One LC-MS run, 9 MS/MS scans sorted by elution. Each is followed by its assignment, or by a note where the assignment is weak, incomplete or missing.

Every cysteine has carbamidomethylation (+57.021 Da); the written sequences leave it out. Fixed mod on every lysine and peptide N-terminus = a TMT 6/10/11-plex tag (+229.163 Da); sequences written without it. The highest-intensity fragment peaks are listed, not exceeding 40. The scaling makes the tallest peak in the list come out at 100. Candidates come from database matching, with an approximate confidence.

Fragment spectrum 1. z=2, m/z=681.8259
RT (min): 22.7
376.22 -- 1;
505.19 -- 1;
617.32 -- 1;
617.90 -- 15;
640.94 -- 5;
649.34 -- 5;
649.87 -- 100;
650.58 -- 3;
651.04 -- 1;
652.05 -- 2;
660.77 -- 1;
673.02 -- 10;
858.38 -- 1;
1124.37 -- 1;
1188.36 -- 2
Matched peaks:
b3 +M(ox)GA	505.19
prec-H2O 2+	673.02
Peptide call: M(ox)GAGLGHGM(ox)DR
Conf.: tentative, 60%
Other contenders: anything else [tentative, 40%]
Neutral mass: 1361.637 Da

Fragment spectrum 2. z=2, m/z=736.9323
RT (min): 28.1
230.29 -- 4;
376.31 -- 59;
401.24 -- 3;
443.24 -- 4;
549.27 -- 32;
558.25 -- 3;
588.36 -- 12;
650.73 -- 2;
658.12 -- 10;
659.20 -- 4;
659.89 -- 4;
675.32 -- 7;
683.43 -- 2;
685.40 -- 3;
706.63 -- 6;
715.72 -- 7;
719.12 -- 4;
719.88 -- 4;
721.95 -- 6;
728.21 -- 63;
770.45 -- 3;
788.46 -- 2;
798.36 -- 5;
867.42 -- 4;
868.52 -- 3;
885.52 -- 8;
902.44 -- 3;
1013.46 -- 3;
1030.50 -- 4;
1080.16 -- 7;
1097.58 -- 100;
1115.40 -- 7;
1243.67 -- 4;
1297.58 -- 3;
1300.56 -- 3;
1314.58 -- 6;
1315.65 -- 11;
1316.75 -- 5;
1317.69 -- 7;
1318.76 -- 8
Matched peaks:
y1 +K	376.31
y3 +PD	588.36
y4 +S	675.32
y5 +I	788.46
y6 +N	902.44
y7 +Q	1030.50
b2 +GR	443.24
b4 +QN	685.40
b5 +I	798.36
b8 +SPD	1097.58
b8 2+	549.27
y7-NH3	1013.46
b6-H2O	867.42
prec-H2O 2+	728.21
Peptide call: GRQNISPDK
Conf.: confident, 99%
Precursor error: -0.8 ppm
Neutral mass: 1471.850 Da

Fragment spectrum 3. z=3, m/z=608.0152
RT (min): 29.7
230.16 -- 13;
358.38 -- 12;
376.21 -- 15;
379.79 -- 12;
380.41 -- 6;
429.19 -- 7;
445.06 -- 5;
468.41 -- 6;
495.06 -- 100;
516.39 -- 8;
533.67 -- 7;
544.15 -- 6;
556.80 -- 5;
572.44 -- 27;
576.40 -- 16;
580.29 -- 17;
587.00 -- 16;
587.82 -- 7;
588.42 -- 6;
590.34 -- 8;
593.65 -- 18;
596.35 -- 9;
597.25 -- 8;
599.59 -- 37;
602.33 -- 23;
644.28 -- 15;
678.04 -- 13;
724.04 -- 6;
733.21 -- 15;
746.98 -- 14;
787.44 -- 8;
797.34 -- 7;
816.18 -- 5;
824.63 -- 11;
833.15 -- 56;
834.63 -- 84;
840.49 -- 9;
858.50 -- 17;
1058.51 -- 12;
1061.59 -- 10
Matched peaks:
y1 +K	376.21
y4 2+ +LIR	379.79
y6 2+ +TE	495.06
y9 2+ +HND	678.04
b5	834.63
b10 2+	724.04
y1-H2O	358.38
b8-H2O 2+	580.29
prec-H2O 3+	602.33
Peptide call: THHNDTELIRK
Conf.: fairly confident, 90%
Precursor error: -1.4 ppm
Neutral mass: 1821.024 Da

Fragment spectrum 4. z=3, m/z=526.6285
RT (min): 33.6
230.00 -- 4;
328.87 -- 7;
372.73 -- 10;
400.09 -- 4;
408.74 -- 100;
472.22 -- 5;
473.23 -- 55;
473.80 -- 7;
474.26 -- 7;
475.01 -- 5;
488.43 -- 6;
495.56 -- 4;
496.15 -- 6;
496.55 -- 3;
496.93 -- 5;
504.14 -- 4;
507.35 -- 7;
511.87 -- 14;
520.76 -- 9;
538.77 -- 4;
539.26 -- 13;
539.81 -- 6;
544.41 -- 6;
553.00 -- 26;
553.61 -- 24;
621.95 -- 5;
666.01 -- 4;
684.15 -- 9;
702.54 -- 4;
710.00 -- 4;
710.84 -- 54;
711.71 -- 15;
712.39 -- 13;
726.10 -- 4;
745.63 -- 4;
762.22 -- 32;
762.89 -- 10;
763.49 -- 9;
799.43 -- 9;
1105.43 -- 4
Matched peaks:
y2 +PK	473.23
y4 +CE	762.22
y6 2+ +LD	496.15
b5 2+	408.74
b7 2+ +CE	553.61
y4-H2O 2+	372.73
b7-H2O 2+	544.41
prec-H2O 3+	520.76
Peptide call: TRTLDCEPK
Conf.: fairly confident, 90%
Precursor error: -0.8 ppm
Neutral mass: 1576.864 Da

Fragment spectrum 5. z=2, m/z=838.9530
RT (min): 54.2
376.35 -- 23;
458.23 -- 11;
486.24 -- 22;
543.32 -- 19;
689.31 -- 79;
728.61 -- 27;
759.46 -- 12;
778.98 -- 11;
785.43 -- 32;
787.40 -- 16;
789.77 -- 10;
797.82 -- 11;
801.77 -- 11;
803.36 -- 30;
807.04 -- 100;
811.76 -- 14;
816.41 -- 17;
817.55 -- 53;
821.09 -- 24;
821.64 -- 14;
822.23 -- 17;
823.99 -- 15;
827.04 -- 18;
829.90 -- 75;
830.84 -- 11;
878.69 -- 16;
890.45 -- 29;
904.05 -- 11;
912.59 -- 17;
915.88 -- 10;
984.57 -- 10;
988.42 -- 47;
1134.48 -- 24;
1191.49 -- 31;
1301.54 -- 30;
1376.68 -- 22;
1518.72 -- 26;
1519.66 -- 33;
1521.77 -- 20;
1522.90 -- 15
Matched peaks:
y1 +K	376.35
y4 +PSE	689.31
y5 +N	803.36
y6 +S	890.45
y8 +PF	1134.48
y9 +G	1191.49
y11 +GQ	1376.68
b3 +AGQ	486.24
b4 +G	543.32
b6 +PF	787.40
b8 +SN	988.42
b11 +PSE	1301.54
a3	458.23
prec-H2O 2+	829.90
Peptide call: AGQGPFSNPSEK
Conf.: confident, 99%
Precursor error: -1.2 ppm
Neutral mass: 1675.891 Da

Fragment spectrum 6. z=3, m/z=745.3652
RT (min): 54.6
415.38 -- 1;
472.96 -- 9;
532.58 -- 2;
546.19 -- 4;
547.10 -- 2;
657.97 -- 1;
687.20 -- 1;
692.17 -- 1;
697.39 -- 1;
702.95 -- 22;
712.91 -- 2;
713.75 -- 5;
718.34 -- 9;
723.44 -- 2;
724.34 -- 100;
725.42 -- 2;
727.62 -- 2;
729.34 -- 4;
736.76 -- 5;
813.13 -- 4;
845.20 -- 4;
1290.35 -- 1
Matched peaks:
y5	546.19
y12 2+	702.95
b4 2+	472.96
b8 2+	713.75
b10 2+ +M(ox)D	845.20
Peptide call: KLEDFM(ox)STM(ox)DANGER
Conf.: fairly confident, 90%
Precursor error: -1.0 ppm
Neutral mass: 2233.074 Da

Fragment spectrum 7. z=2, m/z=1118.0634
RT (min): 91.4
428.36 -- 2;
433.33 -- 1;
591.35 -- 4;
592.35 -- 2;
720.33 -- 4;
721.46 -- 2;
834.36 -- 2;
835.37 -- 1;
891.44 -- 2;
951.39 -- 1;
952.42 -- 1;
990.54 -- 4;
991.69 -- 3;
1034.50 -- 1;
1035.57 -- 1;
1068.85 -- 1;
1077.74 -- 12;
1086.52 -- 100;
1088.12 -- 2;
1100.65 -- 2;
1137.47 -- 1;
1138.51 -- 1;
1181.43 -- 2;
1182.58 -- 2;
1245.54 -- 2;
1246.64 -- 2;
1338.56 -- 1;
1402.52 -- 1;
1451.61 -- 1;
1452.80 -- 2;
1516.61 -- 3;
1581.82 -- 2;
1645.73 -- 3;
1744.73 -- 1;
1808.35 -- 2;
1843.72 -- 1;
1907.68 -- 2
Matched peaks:
y7	951.39
b6	891.44
b7 +V	990.54
y7 M+1	952.42
b7 M+1	991.69
Peptide call: VVYENGVFM(ox)CAEGTGK
Conf.: fairly confident, 90%
Precursor error: +0.2 ppm
Neutral mass: 2234.112 Da

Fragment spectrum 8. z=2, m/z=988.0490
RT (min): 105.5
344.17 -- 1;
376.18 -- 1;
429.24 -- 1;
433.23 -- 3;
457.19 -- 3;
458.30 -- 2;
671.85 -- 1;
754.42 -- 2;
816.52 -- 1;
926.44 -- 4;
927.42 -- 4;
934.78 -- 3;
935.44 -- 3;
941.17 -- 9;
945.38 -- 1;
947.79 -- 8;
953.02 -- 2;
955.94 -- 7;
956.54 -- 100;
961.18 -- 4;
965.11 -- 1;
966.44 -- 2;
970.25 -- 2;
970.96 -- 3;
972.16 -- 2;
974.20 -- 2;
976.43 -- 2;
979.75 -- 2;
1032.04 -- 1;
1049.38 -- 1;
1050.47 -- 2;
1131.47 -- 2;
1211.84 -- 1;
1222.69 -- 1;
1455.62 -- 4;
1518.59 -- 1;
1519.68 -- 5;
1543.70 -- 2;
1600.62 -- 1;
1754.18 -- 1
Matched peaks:
y1 +K	376.18
y2 +G	433.23
y6	935.44
b1 +N	344.17
b2 +L	457.19
b5 +PSL	754.42
b7 +GD	926.44
a2	429.24
prec-NH3 2+	979.75
Peptide call: NLPSLGDNEM(ox)LIGK
Conf.: fairly confident, 90%
Precursor error: -1.4 ppm
Neutral mass: 1974.083 Da

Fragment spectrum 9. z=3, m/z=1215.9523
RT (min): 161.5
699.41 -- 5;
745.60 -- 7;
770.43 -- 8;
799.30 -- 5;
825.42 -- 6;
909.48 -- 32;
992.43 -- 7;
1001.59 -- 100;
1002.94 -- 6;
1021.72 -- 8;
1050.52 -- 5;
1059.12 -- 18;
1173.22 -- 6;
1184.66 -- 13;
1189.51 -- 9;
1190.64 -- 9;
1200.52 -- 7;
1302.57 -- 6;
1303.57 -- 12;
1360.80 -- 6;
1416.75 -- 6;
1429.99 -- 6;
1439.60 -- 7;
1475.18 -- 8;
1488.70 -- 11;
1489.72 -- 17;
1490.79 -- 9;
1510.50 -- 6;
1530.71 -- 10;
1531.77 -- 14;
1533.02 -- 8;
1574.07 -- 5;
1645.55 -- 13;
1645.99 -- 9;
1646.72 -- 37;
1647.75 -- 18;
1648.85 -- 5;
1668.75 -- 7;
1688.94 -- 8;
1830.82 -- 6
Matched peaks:
y7	699.41
y8 +A	770.43
y14	1488.70
y15 2+ +C	825.42
b5	799.30
b8 +FQD	1189.51
b9 +I	1302.57
b11 +LD	1530.71
b19 2+	1184.66
b8 M+1	1190.64
Peptide call: ALEQQFQDILDDPSPACPLEEHLAALTAAPR
Conf.: fairly confident, 90%
Precursor error: +0.1 ppm
Neutral mass: 3644.835 Da

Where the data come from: The material is from Mus musculus. Hippocampus lysis, trypsin digestion, TMT 10-plex labelling, pooling, C18 cleanup, sequential TiO2/Fe-NTA phosphoenrichment (flow-through for total proteome), high-pH reversed-phase fractionation; DDA on Orbitrap Eclipse with HCD MS2 or SPS MS3. Enzymatic digestion was performed using trypsin. Data were collected with CID fragmentation on Orbitrap Eclipse. The fragment scans are low resolution (about ±0.5 m/z).